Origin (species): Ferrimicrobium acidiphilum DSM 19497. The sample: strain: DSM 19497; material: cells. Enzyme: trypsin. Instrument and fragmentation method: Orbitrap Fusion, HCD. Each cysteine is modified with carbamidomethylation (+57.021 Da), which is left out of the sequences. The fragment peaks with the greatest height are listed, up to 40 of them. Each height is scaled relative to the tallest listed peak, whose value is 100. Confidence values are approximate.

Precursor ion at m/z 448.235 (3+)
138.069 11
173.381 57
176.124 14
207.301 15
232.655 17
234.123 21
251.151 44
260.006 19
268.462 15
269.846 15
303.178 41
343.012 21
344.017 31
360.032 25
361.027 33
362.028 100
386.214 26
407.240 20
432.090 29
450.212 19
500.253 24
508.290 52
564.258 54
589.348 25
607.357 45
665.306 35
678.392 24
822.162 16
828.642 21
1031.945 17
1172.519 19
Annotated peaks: y3 +AGR 303.178 | y4 +M[Oxidation] 450.212 | y5 +N 564.258 | y6 +T 665.306 | b2 +LH 251.151 | b4 +GV 407.240 | b5 +T 508.290 | b6 +V 607.357 | b7 +A 678.392 | y4-CH4SO 386.214 | b6-H2O 589.348
ID: LHGVTVATNM[Oxidation]AGR - 0.99
PTMs: oxidation on M10 | Calculated mass: 1341.6823 Da | Source protein: Protein translocase subunit SecA (secA, A0A0D8FVV7) | Position in protein: 478-490